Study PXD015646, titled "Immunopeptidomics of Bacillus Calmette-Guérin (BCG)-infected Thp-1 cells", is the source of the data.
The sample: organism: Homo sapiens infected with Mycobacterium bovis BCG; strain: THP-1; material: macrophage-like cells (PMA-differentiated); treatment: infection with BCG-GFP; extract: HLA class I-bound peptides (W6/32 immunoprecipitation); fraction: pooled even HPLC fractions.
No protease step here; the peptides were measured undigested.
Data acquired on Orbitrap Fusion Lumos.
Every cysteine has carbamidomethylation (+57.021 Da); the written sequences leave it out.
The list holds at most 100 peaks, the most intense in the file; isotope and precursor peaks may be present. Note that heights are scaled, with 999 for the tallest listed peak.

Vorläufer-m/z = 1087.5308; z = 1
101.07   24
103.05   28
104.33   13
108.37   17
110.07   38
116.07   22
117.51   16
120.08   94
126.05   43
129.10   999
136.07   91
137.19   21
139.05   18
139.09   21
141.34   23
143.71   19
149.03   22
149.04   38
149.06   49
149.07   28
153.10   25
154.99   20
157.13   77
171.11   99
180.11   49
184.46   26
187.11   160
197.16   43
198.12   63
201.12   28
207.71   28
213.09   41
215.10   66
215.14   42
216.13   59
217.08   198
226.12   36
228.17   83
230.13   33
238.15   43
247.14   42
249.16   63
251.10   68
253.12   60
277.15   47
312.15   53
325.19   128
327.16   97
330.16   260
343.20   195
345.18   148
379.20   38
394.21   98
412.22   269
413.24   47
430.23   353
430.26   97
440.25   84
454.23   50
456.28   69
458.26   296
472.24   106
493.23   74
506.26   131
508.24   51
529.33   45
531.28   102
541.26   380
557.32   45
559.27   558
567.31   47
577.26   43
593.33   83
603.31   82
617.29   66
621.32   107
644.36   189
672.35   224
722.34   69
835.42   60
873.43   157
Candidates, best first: {"DVKSEIYSF": "confident, 99%"}
Molecular formula: C50H74N10O17
Calculated mass: 1086.5233 Da
Intensity explained: 48%
Cleavages seen: 6 of 8
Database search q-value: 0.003
Source protein: Mixed lineage kinase domain-like protein (MLKL, Q8NB16)
Residues: 390-398
Order taken from the database: D1-V2, S8-F9
What each peak is: 120.08 is imm F | 136.07 is imm Y | 187.11 is a(2)+ | 215.10 is b(2)+ | 253.12 is y(2)+ | 312.15 is int SEI-H2O | 327.16 is int KSE-H2O | 330.16 is int SEI | 343.20 is b(3)+ | 345.18 is int KSE | 412.22 is b(4)-H2O+ | 430.23 is b(4)+ | 458.26 is int KSEI | 493.23 is int SEIY | 531.28 is a(5)+ | 541.26 is b(5)-H2O+ | 559.27 is b(5)+ | 644.36 is a(6)+ | 672.35 is b(6)+ | 835.42 is b(7)+ | 873.43 is y(7)+